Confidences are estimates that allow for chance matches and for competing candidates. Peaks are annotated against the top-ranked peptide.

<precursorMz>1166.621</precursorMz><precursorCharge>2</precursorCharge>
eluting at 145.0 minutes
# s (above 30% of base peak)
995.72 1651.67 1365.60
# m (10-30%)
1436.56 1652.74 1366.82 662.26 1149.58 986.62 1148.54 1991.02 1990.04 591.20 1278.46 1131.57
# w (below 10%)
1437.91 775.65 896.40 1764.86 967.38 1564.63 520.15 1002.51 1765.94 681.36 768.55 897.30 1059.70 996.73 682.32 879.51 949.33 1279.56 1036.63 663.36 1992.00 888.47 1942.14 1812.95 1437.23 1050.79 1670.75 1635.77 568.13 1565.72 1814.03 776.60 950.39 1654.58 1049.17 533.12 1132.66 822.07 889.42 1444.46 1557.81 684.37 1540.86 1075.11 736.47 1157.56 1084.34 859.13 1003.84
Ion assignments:
y4	520.15
y5 +A	591.20
y6 +A	662.26
y7 +L	775.65
y8 +L	888.47
y9 +N	1002.51
y10 +E	1131.57
y11 +F	1278.46
y12 +S	1365.60
y13 +A	1436.56
y14 +Q	1564.63
y15 +S	1651.67
y16 +L	1764.86
y18 +PQ	1990.04
y18 2+	995.72
y19 2+ +Q	1059.70
b5	568.13
b6 +L	681.36
b8 +SQ	896.40
b9 +A	967.38
b13	1444.46
b14 +L	1557.81
b15 +L	1670.75
b17 +AA	1812.95
y18-H2O 2+	986.62
b8-NH3	879.51
b9-H2O	949.33
b10-H2O	1036.63
b14-NH3	1540.86
precursor-H2O 2+	1157.56
y7 iso1	776.60
y8 iso1	889.42
y10 iso1	1132.66
y11 iso1	1279.56
y14 iso1	1565.72
y16 iso1	1765.94
b17 iso1	1814.03
y18 iso1	1991.02
Best match: TLQPQLSQASFENLLAAEMLK (prob. 99%)
Modifications: none; Formula: C103H170N26O33S; Stretches of unproven order: T1-L2, P4-Q5, E18-K21

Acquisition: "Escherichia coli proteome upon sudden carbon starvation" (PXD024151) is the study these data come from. Biological source: Escherichia coli. Recorded for this sample: material: cells. The proteins were cleaved with trypsin. Mass spectrometer LTQ Orbitrap Elite, fragmentation CID. Fragment masses are of low resolution, good to about 0.5 m/z.